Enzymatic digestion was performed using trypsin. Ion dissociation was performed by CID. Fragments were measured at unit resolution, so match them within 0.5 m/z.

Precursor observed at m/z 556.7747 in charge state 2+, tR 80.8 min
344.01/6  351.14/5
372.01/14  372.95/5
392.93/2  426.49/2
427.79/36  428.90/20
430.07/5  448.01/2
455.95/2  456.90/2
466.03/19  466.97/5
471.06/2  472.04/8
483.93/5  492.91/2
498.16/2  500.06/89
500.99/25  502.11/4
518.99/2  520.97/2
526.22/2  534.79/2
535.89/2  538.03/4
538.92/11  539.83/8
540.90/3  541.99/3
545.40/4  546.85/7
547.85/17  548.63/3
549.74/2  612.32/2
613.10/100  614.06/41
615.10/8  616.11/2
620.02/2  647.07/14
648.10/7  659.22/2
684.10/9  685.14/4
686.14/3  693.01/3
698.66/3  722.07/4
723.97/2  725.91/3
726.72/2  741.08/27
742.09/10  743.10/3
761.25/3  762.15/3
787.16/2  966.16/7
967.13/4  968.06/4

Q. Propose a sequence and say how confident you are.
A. [Gln->pyro-Glu]-QFIGAFDGFK
Confidence: near certain
Alternative assignments: none found

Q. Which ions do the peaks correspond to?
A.
ion	m/z
a3	344.01
y3	351.14
b3	372.01
b3 13C	372.95
y8^2	427.79
y4	466.03
y4 13C	466.97
a5	472.04
b5	500.06
b5 13C	500.99
precursor-18^2	547.85
y5	613.10
y5 13C	614.06
b6	647.07
b6 13C	648.10
y6	684.10
y6 13C	685.14
y7	741.08
y7 13C	742.09
b7	762.15
b9	966.16
b9 13C	967.13

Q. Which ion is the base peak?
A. mz=613.10; ion=y5; description=the last 5 residues (FDGFK), charge 1+

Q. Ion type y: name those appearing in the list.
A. y3, y4, y5, y6, y7 and y8.

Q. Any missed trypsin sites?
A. None present.